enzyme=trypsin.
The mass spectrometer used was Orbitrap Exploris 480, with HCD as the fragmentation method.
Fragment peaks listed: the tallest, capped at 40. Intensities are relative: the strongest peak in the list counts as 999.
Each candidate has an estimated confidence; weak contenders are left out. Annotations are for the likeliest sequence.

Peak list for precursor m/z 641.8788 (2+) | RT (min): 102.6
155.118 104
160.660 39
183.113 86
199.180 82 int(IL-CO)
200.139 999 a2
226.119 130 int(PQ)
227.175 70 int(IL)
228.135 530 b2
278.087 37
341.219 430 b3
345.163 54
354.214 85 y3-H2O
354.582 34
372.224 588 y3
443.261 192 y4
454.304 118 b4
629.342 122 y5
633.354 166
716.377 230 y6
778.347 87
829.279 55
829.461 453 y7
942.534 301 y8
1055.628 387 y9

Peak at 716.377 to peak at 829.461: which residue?
The separation is 113.084, consistent with leucine or isoleucine (L/I) at residue mass 113.084.

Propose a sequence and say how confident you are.
NILILSWAPQK (high, 99%)